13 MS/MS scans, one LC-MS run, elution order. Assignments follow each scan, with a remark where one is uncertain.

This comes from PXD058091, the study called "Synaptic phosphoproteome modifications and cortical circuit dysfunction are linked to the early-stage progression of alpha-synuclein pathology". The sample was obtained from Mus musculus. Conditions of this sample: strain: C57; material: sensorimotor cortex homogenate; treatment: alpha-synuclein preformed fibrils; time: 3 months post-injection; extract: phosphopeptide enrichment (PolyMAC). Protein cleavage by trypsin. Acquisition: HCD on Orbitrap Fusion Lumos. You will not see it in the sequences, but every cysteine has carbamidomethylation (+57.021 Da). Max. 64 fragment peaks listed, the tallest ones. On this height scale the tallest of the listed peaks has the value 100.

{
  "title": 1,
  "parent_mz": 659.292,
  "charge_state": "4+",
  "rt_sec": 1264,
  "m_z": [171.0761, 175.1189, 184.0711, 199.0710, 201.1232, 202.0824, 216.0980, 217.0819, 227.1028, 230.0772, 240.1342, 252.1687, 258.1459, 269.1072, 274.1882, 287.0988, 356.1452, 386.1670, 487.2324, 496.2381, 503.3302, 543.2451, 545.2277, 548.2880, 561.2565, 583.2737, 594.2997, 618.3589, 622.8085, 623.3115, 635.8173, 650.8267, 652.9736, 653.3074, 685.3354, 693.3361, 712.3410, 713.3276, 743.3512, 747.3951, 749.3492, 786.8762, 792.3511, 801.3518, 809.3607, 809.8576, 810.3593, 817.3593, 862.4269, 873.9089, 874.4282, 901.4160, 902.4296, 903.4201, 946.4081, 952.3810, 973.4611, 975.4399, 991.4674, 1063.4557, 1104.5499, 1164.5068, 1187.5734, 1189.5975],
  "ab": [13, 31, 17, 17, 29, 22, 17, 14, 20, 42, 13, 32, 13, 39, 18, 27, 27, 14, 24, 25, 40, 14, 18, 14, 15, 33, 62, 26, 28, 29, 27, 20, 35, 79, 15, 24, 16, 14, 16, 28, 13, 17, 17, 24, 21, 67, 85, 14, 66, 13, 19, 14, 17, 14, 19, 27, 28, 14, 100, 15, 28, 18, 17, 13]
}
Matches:
- NDGVKESSESTNTT(+79.97)IEDEDTKVR, 55%
- NDGVKESSEST(+79.97)NTTIEDEDTKVR, 15%
- NDGVKESSESTNT(+79.97)TIEDEDTKVR, 10%
- NDGVKESSES(+79.97)TNTTIEDEDTKVR, 10%
The fragments leave the site open.
Protein: Calcium/calmodulin-dependent protein kinase type II subunit alpha (Camk2a, P11798)
Fragment ions, assuming the first:
991.4674 → y8
862.4269 → y7
594.2997 → y10-98^2
230.0772 → b2
503.3302 → y4
252.1687 → y4^2
175.1189 → y1
973.4611 → y8-18
747.3951 → y6
1104.5499 → y9
287.0988 → b3
618.3589 → y5
496.2381 → y8^2
801.3518 → y13^2
487.2324 → y8-18^2
202.0824 → a2
946.4081 → b9
274.1882 → y2
216.0980 → int(TN)
199.0710 → int(ES-18)
792.3511 → y13-18^2
386.1670 → b4
217.0819 → int(ES)
258.1459 → int(KE)
240.1342 → int(KE-18)

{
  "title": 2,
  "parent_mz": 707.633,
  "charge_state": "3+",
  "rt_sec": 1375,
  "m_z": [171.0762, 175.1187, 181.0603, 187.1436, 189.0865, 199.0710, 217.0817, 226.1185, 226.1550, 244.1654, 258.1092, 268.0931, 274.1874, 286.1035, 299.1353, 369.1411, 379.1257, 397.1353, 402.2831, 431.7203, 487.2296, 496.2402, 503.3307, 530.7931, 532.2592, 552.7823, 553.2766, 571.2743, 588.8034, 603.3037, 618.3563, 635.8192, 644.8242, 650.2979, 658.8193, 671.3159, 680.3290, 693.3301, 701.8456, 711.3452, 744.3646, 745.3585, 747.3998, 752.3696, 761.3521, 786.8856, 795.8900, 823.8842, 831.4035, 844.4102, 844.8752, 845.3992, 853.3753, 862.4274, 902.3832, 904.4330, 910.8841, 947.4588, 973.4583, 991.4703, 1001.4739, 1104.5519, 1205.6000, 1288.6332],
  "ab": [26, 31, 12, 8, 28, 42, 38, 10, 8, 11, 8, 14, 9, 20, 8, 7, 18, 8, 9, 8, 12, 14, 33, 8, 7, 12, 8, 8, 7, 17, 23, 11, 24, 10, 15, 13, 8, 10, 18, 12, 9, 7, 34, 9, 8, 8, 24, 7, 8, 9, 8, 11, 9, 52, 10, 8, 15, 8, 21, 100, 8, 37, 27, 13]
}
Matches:
- ESSESTNT(+79.97)TIEDEDTKVR, 95%
Molecular formula: C80H134N23O42P | Matched intensity: 65% | Bond coverage: 12 of 17 | Protein: Calcium/calmodulin-dependent protein kinase type II subunit alpha (Camk2a, P11798)
Fragment ions:
991.4703 → y8
862.4274 → y7
199.0710 → b2-18
217.0817 → b2
1104.5519 → y9
747.3998 → y6
503.3307 → y4
175.1187 → y1
189.0865 → a2
1205.6000 → y10
644.8242 → y11-98^2
795.8900 → y14-98^2
618.3563 → y5
973.4583 → y8-18
286.1035 → b3-18
701.8456 → y12-98^2
603.3037 → y10^2
496.2402 → y8^2
1288.6332 → y11-98
552.7823 → y9^2
487.2296 → y8-18^2
845.3992 → y7-17
274.1874 → y2
402.2831 → y3
752.3696 → y13-98^2
844.4102 → y7-18
431.7203 → y7^2
844.8752 → y14^2

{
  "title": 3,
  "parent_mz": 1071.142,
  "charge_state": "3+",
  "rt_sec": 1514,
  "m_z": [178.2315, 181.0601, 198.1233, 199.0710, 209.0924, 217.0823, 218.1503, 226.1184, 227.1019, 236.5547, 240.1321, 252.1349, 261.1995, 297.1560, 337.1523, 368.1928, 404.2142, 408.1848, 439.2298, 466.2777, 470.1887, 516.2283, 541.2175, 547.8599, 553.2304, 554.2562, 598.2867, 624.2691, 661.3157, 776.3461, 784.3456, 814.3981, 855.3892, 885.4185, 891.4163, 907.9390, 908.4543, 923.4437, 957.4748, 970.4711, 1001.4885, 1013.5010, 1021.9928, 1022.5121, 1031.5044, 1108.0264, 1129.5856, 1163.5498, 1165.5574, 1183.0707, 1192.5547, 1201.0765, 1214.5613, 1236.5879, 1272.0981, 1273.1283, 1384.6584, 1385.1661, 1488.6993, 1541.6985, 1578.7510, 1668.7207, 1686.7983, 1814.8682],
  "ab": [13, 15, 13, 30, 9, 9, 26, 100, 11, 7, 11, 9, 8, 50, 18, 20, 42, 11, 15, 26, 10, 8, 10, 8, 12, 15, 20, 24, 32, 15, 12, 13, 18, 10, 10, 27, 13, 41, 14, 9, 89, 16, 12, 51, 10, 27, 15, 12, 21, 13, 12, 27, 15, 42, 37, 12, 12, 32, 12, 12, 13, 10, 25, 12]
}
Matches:
- ESEPQAAADATEVKES(+79.97)TEEKPKDAADGEAK, 75%
- ESEPQAAADATEVKEST(+79.97)EEKPKDAADGEAK, 20%
The fragments leave the site open.
Protein: Brain acid soluble protein 1 (Basp1, Q91XV3)
Fragment ions, assuming the first:
226.1184 → int(PQ)
1001.4885 → y10
297.1560 → int(PQA)
404.2142 → y4
1236.5879 → y24-98^2
1272.0981 → y25-98^2
1385.1661 → y27-98^2 iso1
661.3157 → y7
199.0710 → b2-18
1201.0765 → y23-98^2
1108.0264 → y21-98^2
907.9390 → y17-98^2
218.1503 → y2
1686.7983 → y16-98
624.2691 → b6-18
1165.5574 → y22-98^2
598.2867 → int(PKDAAD)
368.1928 → int(PQAA)
1129.5856 → y11
439.2298 → int(PQAAA)
554.2562 → int(PQAAAD)
776.3461 → y8
957.4748 → y18-98^2
198.1233 → int(PQ-28)
1814.8682 → y17-98
1384.6584 → y27-98^2
784.3456 → b8
1488.6993 → y14
1021.9928 → y19-98^2
553.2304 → b5-18
1541.6985 → y29^2
227.1019 → int(EP)
209.0924 → int(EP-18)
217.0823 → b2

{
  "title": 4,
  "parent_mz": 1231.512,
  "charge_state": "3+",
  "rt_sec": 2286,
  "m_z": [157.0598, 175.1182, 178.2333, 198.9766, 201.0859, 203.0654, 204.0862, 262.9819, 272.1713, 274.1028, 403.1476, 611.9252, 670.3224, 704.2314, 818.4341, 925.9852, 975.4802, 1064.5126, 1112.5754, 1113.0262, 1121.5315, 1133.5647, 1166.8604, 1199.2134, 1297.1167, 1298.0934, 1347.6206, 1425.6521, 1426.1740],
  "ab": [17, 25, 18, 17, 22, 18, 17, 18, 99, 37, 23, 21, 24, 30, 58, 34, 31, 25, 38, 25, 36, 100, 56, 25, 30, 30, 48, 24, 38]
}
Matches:
- SDAEEDGVTGS(+79.97)QDEEDSKPKAEEDEILNRS(+79.97)PR, 55%
- SDAEEDGVT(+79.97)GSQDEEDSKPKAEEDEILNRS(+79.97)PR, 30%
The fragments leave the site open.
Protein: Calnexin (Canx, P35564)
Fragment ions, assuming the first:
272.1713 → y2
818.4341 → y14-98^2
274.1028 → b3
925.9852 → y16-98^2
704.2314 → b7
175.1182 → y1
1064.5126 → y8
670.3224 → y11-98^2
403.1476 → b4
203.0654 → b2

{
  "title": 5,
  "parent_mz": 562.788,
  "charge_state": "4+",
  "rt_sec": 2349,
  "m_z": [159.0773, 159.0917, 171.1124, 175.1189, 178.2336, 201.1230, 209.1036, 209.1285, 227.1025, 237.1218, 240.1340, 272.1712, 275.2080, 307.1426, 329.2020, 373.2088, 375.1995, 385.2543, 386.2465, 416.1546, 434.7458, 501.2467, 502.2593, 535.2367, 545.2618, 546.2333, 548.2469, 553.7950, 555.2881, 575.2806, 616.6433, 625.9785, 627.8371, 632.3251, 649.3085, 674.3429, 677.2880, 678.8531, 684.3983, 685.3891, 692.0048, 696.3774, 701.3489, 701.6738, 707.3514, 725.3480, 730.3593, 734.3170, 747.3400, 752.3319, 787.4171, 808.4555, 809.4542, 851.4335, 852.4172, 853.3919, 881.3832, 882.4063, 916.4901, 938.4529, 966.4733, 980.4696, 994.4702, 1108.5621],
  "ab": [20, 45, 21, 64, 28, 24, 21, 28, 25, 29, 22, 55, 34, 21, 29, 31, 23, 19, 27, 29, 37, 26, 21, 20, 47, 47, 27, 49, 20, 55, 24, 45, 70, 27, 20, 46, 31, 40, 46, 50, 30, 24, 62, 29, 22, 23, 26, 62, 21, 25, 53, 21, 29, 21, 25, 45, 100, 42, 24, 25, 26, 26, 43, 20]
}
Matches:
- FREDEGFIKEEERPLPEK, 90%
Molecular formula: C100H154N26O33 | Matched intensity: 28% | Bond coverage: 8 of 17 | Protein: Potassium voltage-gated channel subfamily A member 1 (Kcna1, P16388)
Fragment ions:
881.3832 → b7
627.8371 → y10^2
701.3489 → b17^3
734.3170 → b6
625.9785 → b15^3
994.4702 → b8
434.7458 → y7^2
677.2880 → b5
373.2088 → y3
548.2469 → b4
966.4733 → a8
938.4529 → b15^2
555.2881 → y9-17^2
1108.5621 → y9-18

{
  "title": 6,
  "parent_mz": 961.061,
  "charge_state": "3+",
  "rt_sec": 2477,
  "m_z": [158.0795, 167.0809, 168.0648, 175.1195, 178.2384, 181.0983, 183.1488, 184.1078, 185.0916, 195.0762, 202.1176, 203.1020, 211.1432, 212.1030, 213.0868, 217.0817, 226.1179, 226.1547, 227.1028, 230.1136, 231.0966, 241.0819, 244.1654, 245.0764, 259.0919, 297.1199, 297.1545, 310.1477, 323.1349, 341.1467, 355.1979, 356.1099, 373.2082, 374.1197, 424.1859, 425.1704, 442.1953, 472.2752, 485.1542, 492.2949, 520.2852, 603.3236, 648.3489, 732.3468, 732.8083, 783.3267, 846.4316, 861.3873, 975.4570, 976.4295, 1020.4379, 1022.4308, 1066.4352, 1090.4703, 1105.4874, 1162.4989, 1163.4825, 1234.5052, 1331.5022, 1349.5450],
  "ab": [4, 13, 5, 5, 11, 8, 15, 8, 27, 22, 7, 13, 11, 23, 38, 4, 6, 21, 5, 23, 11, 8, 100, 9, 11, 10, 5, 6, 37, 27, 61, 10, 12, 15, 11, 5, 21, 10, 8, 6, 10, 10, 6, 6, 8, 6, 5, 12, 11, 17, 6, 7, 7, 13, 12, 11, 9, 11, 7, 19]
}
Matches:
- ETQT(+79.97)PLATHQSEEDEEDEEMVEPK, 70%
- ETQTPLATHQS(+79.97)EEDEEDEEMVEPK, 15%
- ETQTPLAT(+79.97)HQSEEDEEDEEMVEPK, 10%
The fragments leave the site open.
Protein: Cytoplasmic dynein 1 intermediate chain 1 (Dync1i1, O88485)
Fragment ions, assuming the first:
244.1654 → y2
355.1979 → y3-18
213.0868 → b2-18
341.1467 → b3-18
212.1030 → int(TQ-18)
230.1136 → int(TQ)
442.1953 → b4-98
226.1547 → y2-18
1349.5450 → y11
976.4295 → y8
183.1488 → int(PL-28)
374.1197 → int(EED)
203.1020 → a2
861.3873 → y7
373.2082 → y3
1105.4874 → y9
1234.5052 → y10
231.0966 → b2
259.0919 → int(EE)
1162.4989 → y20-18^2
211.1432 → int(PL)
520.2852 → int(PLATH)
356.1099 → int(EED-18)
603.3236 → y5
472.2752 → y4
245.0764 → int(ED)
241.0819 → int(EE-18)
1066.4352 → y18^2
202.1176 → int(TQ-28)
648.3489 → int(PLATHQ)
732.3468 → y6
227.1028 → int(EP)
217.0817 → int(SE)

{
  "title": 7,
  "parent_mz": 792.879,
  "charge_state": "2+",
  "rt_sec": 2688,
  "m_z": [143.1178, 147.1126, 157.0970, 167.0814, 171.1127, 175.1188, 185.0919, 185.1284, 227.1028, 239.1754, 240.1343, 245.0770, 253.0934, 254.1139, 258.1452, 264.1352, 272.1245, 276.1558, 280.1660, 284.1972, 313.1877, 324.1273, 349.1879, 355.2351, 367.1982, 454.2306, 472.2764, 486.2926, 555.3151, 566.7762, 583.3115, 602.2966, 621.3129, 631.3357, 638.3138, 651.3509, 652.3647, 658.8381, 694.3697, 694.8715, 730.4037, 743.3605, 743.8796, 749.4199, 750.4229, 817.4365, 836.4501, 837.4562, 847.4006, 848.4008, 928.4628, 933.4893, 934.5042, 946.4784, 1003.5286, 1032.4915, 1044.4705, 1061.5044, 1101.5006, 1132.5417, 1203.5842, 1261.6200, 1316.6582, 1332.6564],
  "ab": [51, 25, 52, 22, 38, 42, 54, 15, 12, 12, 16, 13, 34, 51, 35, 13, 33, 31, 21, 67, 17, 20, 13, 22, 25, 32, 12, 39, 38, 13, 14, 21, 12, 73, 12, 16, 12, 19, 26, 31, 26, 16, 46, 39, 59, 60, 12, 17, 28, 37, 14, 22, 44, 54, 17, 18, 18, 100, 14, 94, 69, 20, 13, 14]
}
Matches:
- GILAADESVGS(+79.97)MAKR, 99%
Molecular formula: C62H110N19O25PS | Matched intensity: 45% | Bond coverage: 4 of 14 | Protein: Fructose-bisphosphate aldolase C (Aldoc, P05063)
Fragment ions:
1061.5044 → y10-98
1132.5417 → y11-98
631.3357 → y6-98
1203.5842 → y12-98
284.1972 → b3
817.4365 → y8-98
946.4784 → y9-98
157.0970 → int(VG)
143.1178 → a2
743.8796 → p-98^2
175.1188 → y1
171.1127 → b2
730.4037 → y7-98
355.2351 → b4
602.2966 → y12-98^2
658.8381 → y13-98^2
185.1284 → int(LA)
566.7762 → y11-98^2
1316.6582 → y13-98
245.0770 → int(DE)

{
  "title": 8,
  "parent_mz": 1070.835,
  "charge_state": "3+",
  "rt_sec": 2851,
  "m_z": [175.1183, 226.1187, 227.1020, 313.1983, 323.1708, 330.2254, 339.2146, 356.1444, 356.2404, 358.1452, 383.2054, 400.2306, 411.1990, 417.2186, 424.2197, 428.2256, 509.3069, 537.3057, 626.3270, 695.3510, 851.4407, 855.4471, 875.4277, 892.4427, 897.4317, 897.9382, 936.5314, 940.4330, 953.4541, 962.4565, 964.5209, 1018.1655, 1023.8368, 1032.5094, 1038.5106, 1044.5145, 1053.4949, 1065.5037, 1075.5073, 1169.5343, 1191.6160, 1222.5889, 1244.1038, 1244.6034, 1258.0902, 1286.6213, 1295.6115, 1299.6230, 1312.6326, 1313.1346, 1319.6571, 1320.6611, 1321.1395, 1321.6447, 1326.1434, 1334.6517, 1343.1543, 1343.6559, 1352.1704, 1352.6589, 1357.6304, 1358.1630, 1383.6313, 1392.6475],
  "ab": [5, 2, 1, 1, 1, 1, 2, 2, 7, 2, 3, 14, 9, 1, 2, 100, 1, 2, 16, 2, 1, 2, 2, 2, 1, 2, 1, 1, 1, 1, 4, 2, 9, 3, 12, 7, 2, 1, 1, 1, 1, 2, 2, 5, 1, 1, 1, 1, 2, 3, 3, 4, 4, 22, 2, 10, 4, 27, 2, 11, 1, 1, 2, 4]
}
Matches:
- RVGDPPQTLPEEPMEVQGAERTS(+79.97)PEPQR, 85%
Molecular formula: C131H213N40O50PS | Matched intensity: 55% | Bond coverage: 8 of 27 | Protein: Large proline-rich protein BAG6 (Bag6, Q9Z1R2)
Fragment ions:
428.2256 → b4
626.3270 → y5
400.2306 → y3
411.1990 → b4-17
175.1183 → y1
1244.6034 → b23-98^2 iso1
1343.1543 → y24-98^2
964.5209 → b9
1320.6611 → b12 iso1
1319.6571 → b12
383.2054 → y3-17
537.3057 → int(PPQTL)
1383.6313 → y24-17^2
1244.1038 → b23-98^2
226.1187 → int(PQ)
358.1452 → int(EPM)
356.1444 → int(PEE)
897.9382 → y16-98^2 iso1
695.3510 → y6-98
424.2197 → int(PPQT)
851.4407 → b8
897.4317 → y16-98^2
417.2186 → b8-18^2
936.5314 → a9
323.1708 → int(PPQ)
313.1983 → b3
227.1020 → int(PE)

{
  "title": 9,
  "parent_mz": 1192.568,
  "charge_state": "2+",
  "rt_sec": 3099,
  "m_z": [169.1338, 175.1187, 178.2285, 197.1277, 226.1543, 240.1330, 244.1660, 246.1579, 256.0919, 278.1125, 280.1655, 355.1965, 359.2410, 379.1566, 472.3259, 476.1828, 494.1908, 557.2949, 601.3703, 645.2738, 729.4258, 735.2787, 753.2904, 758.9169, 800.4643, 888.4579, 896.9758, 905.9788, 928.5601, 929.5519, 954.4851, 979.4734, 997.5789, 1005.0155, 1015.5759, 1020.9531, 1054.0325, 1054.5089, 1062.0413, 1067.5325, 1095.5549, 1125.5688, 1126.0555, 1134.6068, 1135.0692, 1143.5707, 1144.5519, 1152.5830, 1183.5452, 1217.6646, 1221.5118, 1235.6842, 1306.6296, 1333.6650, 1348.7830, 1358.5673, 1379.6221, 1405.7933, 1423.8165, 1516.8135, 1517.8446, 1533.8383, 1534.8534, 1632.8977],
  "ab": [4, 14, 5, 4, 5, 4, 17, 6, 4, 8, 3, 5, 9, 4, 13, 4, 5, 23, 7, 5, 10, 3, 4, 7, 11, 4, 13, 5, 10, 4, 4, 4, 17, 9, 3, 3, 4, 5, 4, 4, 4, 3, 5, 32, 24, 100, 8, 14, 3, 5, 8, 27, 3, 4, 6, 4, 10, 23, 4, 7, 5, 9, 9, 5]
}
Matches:
- YNTDCVQGLTHS(+79.97)KAQEILAR, 85%
Molecular formula: C97H159N30O36PS | Matched intensity: 59% | Bond coverage: 14 of 19 | Protein: Sodium/potassium-transporting ATPase subunit alpha-3 (Atp1a3, Q6PIC6)
Fragment ions:
1143.5707 → p-98^2
1235.6842 → y11-98
1405.7933 → y13-98
997.5789 → y9-98
175.1187 → y1
896.9758 → y16-98^2
472.3259 → y4
800.4643 → y7
729.4258 → y6
928.5601 → y8
1534.8534 → y14-98 iso1
359.2410 → y3
1533.8383 → y14-98
1005.0155 → y18-98^2
278.1125 → b2
601.3703 → y5
1348.7830 → y12-98
246.1579 → y2
1632.8977 → y15-98
494.1908 → b4
645.2738 → b11^2
1095.5549 → y9
1062.0413 → y19-98^2
1358.5673 → b12-98
954.4851 → y17-98^2
476.1828 → b4-18
379.1566 → b3
1333.6650 → y11
753.2904 → b6
735.2787 → b6-18
1183.5452 → p-18^2

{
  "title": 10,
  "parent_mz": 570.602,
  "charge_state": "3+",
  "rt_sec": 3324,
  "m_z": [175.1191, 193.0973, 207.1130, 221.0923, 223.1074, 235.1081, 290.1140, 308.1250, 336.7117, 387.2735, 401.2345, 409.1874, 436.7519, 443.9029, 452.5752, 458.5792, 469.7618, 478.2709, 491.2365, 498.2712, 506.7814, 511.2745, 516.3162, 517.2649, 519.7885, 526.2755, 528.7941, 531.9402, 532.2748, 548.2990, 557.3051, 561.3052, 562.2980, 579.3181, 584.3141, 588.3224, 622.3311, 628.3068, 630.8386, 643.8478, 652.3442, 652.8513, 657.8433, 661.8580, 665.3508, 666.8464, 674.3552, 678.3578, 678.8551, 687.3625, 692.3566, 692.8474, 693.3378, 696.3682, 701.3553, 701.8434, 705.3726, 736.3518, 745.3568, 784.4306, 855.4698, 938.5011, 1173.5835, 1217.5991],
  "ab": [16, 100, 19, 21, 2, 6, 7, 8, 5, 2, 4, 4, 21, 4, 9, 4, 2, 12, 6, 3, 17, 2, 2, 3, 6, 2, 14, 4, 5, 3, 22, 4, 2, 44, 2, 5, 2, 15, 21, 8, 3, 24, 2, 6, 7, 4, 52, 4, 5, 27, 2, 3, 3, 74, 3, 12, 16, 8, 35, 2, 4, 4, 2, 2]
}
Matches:
- GYSFTTT(+79.97)AEREIVR, 90%
- GYSFTT(+79.97)TAEREIVR, 10%
The fragments leave the site open.
Molecular formula: C71H113N20O27P | Matched intensity: 61% | Bond coverage: 9 of 13
Fragment ions, assuming the first:
193.0973 → a2
696.3682 → y12-98^2
579.3181 → y10-98^2
745.3568 → y12^2
652.8513 → y11-98^2
221.0923 → b2
436.7519 → y7^2
207.1130 → int(SF-28)
175.1191 → y1
628.3068 → y10^2
528.7941 → y9-98^2
478.2709 → y8-98^2
701.8434 → y11^2
308.1250 → b3
736.3518 → y12-18^2
290.1140 → b3-18
235.1081 → int(SF)
336.7117 → y5^2
401.2345 → y6^2
855.4698 → y7-17
387.2735 → y3
784.4306 → y6-17
516.3162 → y4

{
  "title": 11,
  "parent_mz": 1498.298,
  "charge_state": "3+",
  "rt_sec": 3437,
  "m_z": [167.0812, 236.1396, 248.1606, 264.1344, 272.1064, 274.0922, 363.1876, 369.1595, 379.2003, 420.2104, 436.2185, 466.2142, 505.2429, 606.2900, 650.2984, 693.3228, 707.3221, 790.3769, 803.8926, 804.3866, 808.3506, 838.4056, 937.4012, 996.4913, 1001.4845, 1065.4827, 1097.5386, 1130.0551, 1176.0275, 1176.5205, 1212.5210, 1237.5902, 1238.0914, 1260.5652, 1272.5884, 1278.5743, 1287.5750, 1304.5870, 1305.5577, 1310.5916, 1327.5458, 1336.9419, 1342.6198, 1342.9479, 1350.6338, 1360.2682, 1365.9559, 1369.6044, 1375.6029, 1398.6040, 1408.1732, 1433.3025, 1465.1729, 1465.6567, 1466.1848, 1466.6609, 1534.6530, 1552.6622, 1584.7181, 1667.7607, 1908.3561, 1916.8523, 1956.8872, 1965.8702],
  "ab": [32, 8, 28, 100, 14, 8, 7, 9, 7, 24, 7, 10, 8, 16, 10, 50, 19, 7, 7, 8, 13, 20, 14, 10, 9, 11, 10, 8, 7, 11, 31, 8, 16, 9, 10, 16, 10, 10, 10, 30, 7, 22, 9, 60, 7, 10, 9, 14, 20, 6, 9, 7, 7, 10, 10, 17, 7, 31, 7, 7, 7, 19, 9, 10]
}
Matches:
- MAS(+79.97)PPPSGPPSAAHTPFHQS(+79.97)PVEEKSEPQDFQEDSWGDTK, 55%
- MAS(+79.97)PPPSGPPSAAHT(+79.97)PFHQSPVEEKSEPQDFQEDSWGDTK, 20%
- MAS(+79.97)PPPSGPPSAAHTPFHQSPVEEKS(+79.97)EPQDFQEDSWGDTK, 5%
The fragments leave the site open.
Fragment ions, assuming the first:
693.3228 → y6
1552.6622 → y13
1212.5210 → y10
248.1606 → y2
420.2104 → y4
707.3221 → b8-98
606.2900 → y5
937.4012 → y8
272.1064 → b3-98
808.3506 → y7
1176.5205 → y20^2 iso1
650.2984 → b7-98
466.2142 → b5-98
1465.6567 → p-98^3
369.1595 → b4-98
1327.5458 → y11
363.1876 → y3
1534.6530 → y13-18
436.2185 → int(PPPSG)
379.2003 → int(PPPS)
1176.0275 → y20^2

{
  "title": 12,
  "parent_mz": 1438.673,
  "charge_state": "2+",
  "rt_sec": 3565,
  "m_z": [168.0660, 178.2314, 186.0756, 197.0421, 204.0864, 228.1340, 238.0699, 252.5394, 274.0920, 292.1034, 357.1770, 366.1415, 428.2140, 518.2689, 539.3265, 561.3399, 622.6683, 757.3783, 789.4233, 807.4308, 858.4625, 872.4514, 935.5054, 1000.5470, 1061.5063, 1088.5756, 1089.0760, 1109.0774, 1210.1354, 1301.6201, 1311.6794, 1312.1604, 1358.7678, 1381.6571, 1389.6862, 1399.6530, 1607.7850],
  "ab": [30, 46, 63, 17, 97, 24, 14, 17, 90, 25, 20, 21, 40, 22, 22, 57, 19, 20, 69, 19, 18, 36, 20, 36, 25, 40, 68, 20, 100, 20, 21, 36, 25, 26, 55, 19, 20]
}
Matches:
- NLEAVETLGSTSTICSDKT(+79.97)GTLTQNR, 80%
- NLEAVETLGSTSTICSDKTGT(+79.97)LTQNR, 5%
The fragments leave the site open.
Fragment ions, assuming the first:
789.4233 → y7
1389.6862 → p-98^2
428.2140 → b4
872.4514 → y8-98
1000.5470 → y9-98
1381.6571 → y25^2
228.1340 → b2
518.2689 → y4
357.1770 → b3
757.3783 → b7

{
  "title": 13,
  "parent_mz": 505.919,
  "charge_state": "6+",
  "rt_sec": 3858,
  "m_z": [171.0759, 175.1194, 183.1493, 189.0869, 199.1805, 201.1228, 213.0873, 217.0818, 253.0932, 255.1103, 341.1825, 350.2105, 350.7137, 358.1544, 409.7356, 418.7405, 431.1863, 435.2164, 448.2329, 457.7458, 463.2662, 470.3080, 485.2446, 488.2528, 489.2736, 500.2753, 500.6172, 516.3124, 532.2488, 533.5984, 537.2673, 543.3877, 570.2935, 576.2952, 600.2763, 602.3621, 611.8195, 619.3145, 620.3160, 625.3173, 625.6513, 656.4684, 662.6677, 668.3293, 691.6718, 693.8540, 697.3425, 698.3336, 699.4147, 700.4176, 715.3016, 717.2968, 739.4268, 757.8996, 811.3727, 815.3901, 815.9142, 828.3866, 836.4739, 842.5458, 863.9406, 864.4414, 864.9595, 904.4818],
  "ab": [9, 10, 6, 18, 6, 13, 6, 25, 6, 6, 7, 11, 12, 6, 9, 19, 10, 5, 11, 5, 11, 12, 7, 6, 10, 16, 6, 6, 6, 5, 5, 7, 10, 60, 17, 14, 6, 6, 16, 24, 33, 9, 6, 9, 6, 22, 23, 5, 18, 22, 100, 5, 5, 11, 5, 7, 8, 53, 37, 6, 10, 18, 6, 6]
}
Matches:
- DRVNDDLISEFPDKFGSCVPHTTRPK, 99%
Molecular formula: C131H204N38O43S | Matched intensity: 65% | Bond coverage: 14 of 25 | Protein: Disks large homolog 1 (Dlg1, Q811D0)
Fragment ions:
715.3016 → b6
576.2952 → y15^3
828.3866 → b7
836.4739 → y7
625.6513 → y16^3 iso1
217.0818 → int(SE)
625.3173 → y16^3
697.3425 → y18^3
693.8540 → y12^2
418.7405 → y7^2
189.0869 → int(SE-28)
864.4414 → y15^2 iso1
600.2763 → b5
620.3160 → y11^2
602.3621 → y5
201.1228 → int(IS)
757.8996 → y13^2
863.9406 → y15^2
668.3293 → y17^3
409.7356 → y7-18^2
341.1825 → int(PDK)
485.2446 → b4
213.0873 → int(PD)
358.1544 → b6^2
255.1103 → b2-17
488.2528 → int(FPDK)
739.4268 → y6